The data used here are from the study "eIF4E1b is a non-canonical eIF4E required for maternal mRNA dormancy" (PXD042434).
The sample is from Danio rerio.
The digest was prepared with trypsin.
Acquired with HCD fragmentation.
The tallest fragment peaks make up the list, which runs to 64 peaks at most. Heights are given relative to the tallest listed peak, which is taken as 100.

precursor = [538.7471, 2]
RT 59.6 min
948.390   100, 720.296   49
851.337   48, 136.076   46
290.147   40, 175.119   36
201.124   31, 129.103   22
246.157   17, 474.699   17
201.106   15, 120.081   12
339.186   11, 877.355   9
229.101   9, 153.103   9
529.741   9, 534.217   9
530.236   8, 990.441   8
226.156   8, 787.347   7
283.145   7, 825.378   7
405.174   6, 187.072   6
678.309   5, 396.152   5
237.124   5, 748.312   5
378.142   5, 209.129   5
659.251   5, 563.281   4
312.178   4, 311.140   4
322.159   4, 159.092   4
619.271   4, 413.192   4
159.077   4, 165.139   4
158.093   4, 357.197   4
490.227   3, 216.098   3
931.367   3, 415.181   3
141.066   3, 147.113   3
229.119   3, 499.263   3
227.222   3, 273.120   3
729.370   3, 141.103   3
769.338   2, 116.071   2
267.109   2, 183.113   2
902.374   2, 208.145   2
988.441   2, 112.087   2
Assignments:
175.119	y_1 +R
290.147	y_2 +D
405.174	y_3 +D
534.217	y_4 +E
720.296	y_5 +W
851.337	y_6 +M
948.390	y_7 +P
474.699	y_7 2+
226.156	b_2 +KP
357.197	b_3 +M
787.347	b_6 +WED
902.374	b_7 +D
158.093	y_1-NH3
273.120	y_2-NH3
931.367	y_7-NH3
208.145	b_2-H2O
209.129	b_2-NH3
339.186	b_3-H2O
769.338	b_6-H2O
529.741	prec-H2O 2+
530.236	prec-NH3 2+
201.106	internal PM-CO
229.101	internal PM
415.181	internal PMW
659.251	internal PMWED
112.087	immonium R-NH3
159.092	immonium W
Putative peptide: KPMWEDDR, very high, 99%
Mods: none; Monoisotopic mass: 1075.4757 Da; Error: +3.7 ppm; Explained intensity: 61%; Cleavages seen: 7 of 7; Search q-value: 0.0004; Peptide ends: one end was not made by the enzyme; Order taken from the database: none